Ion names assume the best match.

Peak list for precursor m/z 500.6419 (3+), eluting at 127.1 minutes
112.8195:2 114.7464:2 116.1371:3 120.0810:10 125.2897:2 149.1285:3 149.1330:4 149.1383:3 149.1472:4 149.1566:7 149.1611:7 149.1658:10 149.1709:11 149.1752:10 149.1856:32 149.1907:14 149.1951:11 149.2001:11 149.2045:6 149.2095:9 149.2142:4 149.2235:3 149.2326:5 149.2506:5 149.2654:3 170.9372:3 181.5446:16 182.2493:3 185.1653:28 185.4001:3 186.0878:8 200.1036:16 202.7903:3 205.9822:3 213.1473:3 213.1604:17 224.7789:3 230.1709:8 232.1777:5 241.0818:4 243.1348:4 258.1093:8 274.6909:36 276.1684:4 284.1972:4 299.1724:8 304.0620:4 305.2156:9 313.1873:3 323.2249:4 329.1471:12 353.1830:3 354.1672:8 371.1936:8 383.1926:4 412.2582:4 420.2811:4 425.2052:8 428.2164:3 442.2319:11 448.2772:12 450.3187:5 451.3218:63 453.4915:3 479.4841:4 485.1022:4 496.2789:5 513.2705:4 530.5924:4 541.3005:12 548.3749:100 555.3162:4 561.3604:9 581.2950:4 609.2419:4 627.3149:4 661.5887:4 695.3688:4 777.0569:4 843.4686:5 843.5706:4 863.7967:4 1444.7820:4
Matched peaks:
548.37	y2+
451.32	y1+
274.69	y2++
185.17	a2+
213.16	b2+
329.15	internal AQE
541.30	b5+
442.23	internal IAQE
305.22	whole tag
371.19	internal QEL
299.17	internal LAN
412.26	b4+
284.20	b3+
353.18	internal QEL-H2O
428.22	internal ELAN
313.19	internal IAQ
Sequences that fit:
#1 VIAQELANLPK[+304.2071], probability 0.99
Elemental formula: C62[13C]7H119N15[15N]2O19
Cleavages seen: 6 of 10
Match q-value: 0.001
Protein: Receptor-type tyrosine-protein phosphatase N2 (Ptprn2, P80560)
Residues: 103-113
Observed mass: 1498.904 Da
Order not shown by the fragments: V1-I2, L6-L9

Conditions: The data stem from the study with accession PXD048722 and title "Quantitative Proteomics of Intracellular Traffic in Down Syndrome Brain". Sample: Mus musculus. The study asks whether chronic fluoxetine treatment in young adulthood changes the synaptic proteome of the cerebral cortex in the Ts65Dn Down syndrome mouse model compared with euploid littermates. Male trisomic and euploid mice received fluoxetine or water from 28 to 88 days of age (4 per group), and synaptic fractions were compared by multiplexed quantitative proteomics. Recorded for this sample: strain: Ts65Dn x B6C3F1 offspring; material: cerebral cortex synaptic fraction; extract: Triton-insoluble synaptic fraction. The digest was prepared with trypsin. Source instrument: Orbitrap Fusion.